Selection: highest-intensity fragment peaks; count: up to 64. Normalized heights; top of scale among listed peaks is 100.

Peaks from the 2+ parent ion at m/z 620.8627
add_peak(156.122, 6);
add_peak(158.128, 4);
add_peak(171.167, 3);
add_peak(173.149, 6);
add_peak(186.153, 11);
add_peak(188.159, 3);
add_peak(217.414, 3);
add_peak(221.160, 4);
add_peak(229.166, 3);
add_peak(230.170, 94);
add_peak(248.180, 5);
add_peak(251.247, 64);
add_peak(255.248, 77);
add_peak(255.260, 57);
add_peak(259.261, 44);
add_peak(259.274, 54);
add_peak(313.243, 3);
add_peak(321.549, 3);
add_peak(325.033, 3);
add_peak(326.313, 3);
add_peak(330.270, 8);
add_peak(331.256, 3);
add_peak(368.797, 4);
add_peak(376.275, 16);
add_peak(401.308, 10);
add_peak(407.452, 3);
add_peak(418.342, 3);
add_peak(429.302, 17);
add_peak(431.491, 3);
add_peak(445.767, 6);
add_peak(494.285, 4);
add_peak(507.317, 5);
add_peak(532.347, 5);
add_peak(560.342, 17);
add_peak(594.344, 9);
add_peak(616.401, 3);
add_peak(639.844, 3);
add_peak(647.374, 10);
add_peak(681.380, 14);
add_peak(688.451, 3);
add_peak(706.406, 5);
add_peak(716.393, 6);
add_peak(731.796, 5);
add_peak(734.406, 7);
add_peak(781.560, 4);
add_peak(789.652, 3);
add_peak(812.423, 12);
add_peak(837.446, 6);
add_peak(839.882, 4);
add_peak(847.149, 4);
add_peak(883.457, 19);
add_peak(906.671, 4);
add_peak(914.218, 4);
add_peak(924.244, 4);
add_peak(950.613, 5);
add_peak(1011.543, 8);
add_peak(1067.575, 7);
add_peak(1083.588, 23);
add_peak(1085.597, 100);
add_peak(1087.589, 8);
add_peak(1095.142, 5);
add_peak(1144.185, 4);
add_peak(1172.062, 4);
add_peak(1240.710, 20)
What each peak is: y1 = 376.275, y2 = 507.317, y3 = 594.344, y4 = 681.380, y5 = 812.423, y6 = 883.457, b2 = 429.302, b3 = 560.342, b4 = 647.374, b5 = 734.406, b5-H2O = 716.393, a1 = 330.270, a2 = 401.308, a3 = 532.347, p = 1240.710, cleaved tag = 230.170
First choice: K(tmt)AMSSMK(tmt), probability 0.70 or (tmt)-KAMSSMK(tmt), probability 0.20
The fragments leave the site open.
Observed mass: 1239.711 Da

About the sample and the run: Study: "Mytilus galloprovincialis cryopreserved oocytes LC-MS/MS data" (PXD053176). Sample organism: Mytilus galloprovincialis. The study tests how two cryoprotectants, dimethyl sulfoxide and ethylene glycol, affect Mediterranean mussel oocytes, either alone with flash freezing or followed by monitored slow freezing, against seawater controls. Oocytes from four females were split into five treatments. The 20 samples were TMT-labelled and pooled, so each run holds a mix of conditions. The sample: material: oocytes; multiplexed conditions: seawater control, DMSO 1.5 M, ethylene glycol 1.5 M, each cryoprotectant with flash freezing or monitored slow freezing; fraction: 6. The digesting enzyme was trypsin. Which instrument? LTQ Orbitrap Elite.